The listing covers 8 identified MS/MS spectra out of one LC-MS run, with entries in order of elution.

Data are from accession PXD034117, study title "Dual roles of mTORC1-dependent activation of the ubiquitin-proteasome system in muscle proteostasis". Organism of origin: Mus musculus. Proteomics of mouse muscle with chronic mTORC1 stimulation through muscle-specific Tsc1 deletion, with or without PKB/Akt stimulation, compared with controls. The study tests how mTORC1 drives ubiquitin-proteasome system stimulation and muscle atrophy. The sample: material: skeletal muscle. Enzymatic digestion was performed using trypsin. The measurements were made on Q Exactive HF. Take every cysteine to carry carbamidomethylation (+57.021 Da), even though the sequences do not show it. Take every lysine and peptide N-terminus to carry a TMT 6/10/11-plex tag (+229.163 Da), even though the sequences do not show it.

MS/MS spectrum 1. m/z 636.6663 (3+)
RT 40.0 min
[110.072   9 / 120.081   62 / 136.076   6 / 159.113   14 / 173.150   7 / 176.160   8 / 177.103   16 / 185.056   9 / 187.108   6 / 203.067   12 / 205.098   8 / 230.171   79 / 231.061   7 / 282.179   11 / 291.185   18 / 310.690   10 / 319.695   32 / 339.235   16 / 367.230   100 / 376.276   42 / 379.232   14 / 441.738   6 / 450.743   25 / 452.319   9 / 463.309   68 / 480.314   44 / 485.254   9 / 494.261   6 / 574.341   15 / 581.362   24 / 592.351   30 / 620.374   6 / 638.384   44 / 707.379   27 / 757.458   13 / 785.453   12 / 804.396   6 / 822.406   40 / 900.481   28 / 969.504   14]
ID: HITGFDSVDDESK, probability 99%
Explained peaks: 376.276 y1; 463.309 y2; 592.351 y3; 707.379 y4; 822.406 y5; 367.230 b1; 480.314 b2; 581.362 b3; 291.185 b3^2; 638.384 b4; 319.695 b4^2; 785.453 b5; 900.481 b6; 450.743 b6^2; 494.261 b7^2; 574.341 y3-18; 804.396 y5-18; 282.179 b3-18^2; 620.374 b4-18; 310.690 b4-18^2; 441.738 b6-18^2; 969.504 b7-18; 485.254 b7-18^2; 339.235 a1; 452.319 a2; 757.458 a5; 159.113 int SV-28; 177.103 int GF-28; 185.056 int DS-18; 187.108 int SV; 203.067 int DS; 205.098 int GF; 231.061 int DD; 110.072 imm H; 120.081 imm F; 230.171 cleaved tag

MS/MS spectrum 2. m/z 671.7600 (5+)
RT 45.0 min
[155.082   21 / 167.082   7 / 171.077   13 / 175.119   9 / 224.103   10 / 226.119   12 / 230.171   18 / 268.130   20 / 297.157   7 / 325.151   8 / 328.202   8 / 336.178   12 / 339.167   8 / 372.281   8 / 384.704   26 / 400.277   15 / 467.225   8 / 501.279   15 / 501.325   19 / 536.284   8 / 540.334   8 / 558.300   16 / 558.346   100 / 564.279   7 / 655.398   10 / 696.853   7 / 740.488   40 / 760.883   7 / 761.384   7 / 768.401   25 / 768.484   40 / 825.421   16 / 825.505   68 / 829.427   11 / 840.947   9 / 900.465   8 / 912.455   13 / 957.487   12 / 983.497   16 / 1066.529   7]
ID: GLTGPIGPPGPAGANGEKGEVGPPGPSGSTGAR, probability 90%
Explained peaks: 175.119 y1; 983.497 y11; 400.277 b2; 501.325 b3; 558.346 b4; 655.398 b5; 768.484 b6; 825.505 b7; 540.334 b4-18; 372.281 a2; 740.488 a6; 155.082 int GP; 226.119 int GPA; 297.157 int PAGA; 339.167 int PGPS; 230.171 cleaved tag

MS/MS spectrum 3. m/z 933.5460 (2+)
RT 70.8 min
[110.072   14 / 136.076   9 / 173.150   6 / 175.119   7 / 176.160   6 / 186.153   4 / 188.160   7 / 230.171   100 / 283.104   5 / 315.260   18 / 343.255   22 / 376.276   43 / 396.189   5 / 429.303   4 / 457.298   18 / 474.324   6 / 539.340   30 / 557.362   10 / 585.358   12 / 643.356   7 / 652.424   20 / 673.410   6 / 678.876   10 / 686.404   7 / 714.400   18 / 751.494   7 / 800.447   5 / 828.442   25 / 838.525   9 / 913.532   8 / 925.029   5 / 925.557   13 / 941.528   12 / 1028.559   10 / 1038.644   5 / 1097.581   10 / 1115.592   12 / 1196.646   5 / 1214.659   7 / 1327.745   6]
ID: LNQENLSSVLYK, probability 99%
Explained peaks: 376.276 y1; 539.340 y2; 652.424 y3; 751.494 y4; 838.525 y5; 925.557 y6; 1038.644 y7; 343.255 b1; 457.298 b2; 585.358 b3; 714.400 b4; 828.442 b5; 941.528 b6; 1028.559 b7; 1115.592 b8; 1214.659 b9; 1327.745 b10; 1097.581 b8-18; 1196.646 b9-18; 315.260 a1; 429.303 a2; 557.362 a3; 686.404 a4; 800.447 a5; 913.532 a6; 925.029 p-17^2; 136.076 imm Y; 230.171 cleaved tag

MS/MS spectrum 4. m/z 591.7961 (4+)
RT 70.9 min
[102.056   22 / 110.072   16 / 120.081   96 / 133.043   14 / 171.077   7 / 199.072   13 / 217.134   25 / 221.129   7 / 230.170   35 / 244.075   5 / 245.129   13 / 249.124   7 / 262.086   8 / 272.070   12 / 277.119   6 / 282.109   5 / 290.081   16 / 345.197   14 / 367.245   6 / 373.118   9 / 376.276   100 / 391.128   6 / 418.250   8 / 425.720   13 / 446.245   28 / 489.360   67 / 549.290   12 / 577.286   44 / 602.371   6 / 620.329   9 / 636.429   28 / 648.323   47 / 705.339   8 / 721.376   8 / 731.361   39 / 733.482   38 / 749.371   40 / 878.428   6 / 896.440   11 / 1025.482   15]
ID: DTMATFECETSEPFIK, probability 99%
Explained peaks: 376.276 y1; 489.360 y2; 636.429 y3; 733.482 y4; 367.245 y4^2; 345.197 b1; 446.245 b2; 577.286 b3; 648.323 b4; 749.371 b5; 896.440 b6; 1025.482 b7; 731.361 b5-18; 878.428 b6-18; 418.250 a2; 549.290 a3; 620.329 a4; 721.376 a5; 217.134 int PF-28; 221.129 int TF-28; 245.129 int PF; 249.124 int TF; 262.086 int EC-28; 272.070 int EC-18; 277.119 int FE; 290.081 int EC; 373.118 int CET-18; 391.128 int CET; 102.056 imm E; 120.081 imm F; 133.043 imm C(cam); 230.170 cleaved tag

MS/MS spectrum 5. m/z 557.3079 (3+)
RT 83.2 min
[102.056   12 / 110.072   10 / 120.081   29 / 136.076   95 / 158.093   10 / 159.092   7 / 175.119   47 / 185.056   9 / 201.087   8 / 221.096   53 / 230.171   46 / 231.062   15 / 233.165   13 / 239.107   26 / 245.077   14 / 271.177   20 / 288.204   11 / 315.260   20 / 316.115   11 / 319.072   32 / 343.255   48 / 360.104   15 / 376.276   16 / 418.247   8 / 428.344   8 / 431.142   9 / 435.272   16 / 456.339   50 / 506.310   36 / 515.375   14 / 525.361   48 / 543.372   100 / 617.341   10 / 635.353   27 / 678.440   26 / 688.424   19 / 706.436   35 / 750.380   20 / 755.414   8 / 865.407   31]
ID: LLSYVDDEAFIR, probability 99%
Explained peaks: 175.119 y1; 288.204 y2; 435.272 y3; 506.310 y4; 635.353 y5; 750.380 y6; 865.407 y7; 343.255 b1; 456.339 b2; 543.372 b3; 706.436 b4; 158.093 y1-17; 271.177 y2-17; 418.247 y3-17; 617.341 y5-18; 525.361 b3-18; 688.424 b4-18; 315.260 a1; 428.344 a2; 515.375 a3; 678.440 a4; 201.087 int EA; 231.062 int DD; 245.077 int DE; 316.115 int DEA; 360.104 int DDE; 431.142 int DDEA; 102.056 imm E; 120.081 imm F; 136.076 imm Y; 230.171 cleaved tag

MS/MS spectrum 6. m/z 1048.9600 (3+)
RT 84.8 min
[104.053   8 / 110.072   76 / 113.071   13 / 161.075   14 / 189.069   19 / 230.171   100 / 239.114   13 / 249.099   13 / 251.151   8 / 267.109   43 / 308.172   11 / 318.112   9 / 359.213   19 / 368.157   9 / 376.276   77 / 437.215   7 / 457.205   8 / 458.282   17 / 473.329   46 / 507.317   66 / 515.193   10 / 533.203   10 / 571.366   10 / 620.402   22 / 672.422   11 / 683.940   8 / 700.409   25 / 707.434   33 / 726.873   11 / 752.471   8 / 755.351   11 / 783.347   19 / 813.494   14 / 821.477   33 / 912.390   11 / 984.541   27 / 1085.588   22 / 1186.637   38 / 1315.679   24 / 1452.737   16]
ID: EVIELPVKHPELFEALGIAQPK, probability 90%
Explained peaks: 376.276 y1; 473.329 y2; 672.422 y4; 821.477 y13^2; 359.213 b1; 458.282 b2; 571.366 b3; 700.409 b4; 813.494 b5; 683.940 b8^2; 752.471 b9^2; 110.072 imm H; 230.171 cleaved tag

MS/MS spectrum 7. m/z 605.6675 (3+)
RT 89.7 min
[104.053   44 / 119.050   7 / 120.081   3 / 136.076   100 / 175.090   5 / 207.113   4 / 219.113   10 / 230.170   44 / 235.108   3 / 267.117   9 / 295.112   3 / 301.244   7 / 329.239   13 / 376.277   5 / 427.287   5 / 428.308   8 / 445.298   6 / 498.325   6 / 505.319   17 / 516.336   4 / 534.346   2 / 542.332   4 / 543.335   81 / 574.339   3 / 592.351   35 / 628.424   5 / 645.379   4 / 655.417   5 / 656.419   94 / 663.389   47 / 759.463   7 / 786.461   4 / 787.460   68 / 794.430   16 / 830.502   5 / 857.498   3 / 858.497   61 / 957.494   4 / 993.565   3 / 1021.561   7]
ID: VVDLMAYMASKE, probability 99%
Explained peaks: 505.319 y2; 592.351 y3; 663.389 y4; 794.430 y5; 957.494 y6; 329.239 b1; 428.308 b2; 543.335 b3; 656.419 b4; 787.460 b5; 858.497 b6; 1021.561 b7; 574.339 y3-18; 645.379 y4-18; 301.244 a1; 628.424 a4; 759.463 a5; 830.502 a6; 993.565 a7; 207.113 int AY-28; 235.108 int AY; 267.117 int YM-28; 295.112 int YM; 427.287 int SK-18; 445.298 int SK; 498.325 int ASK-18; 516.336 int ASK; 104.053 imm M; 136.076 imm Y; 230.170 cleaved tag

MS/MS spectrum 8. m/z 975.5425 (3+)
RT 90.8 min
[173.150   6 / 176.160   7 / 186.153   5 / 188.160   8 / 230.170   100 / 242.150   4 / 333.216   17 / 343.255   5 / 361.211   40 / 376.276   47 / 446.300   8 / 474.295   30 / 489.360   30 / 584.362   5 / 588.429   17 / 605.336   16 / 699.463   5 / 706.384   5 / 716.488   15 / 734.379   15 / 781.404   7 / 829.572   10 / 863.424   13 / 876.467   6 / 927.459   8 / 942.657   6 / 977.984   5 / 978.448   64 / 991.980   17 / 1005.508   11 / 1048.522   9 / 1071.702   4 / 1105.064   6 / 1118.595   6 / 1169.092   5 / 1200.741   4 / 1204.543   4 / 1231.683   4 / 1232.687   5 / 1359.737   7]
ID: MLMEEDPEKYEELLQVIK, probability 99%
Explained peaks: 376.276 y1; 489.360 y2; 588.429 y3; 716.488 y4; 829.572 y5; 942.657 y6; 1071.702 y7; 1200.741 y8; 361.211 b1; 474.295 b2; 605.336 b3; 734.379 b4; 863.424 b5; 978.448 b6; 1204.543 b8; 781.404 b9^2; 927.459 b11^2; 991.980 b12^2; 1048.522 b13^2; 1105.064 b14^2; 1169.092 b15^2; 699.463 y4-17; 333.216 a1; 446.300 a2; 706.384 a4; 242.150 int LQ; 584.362 int PEK; 876.467 int PEKYE; 1005.508 int PEKYEE; 230.170 cleaved tag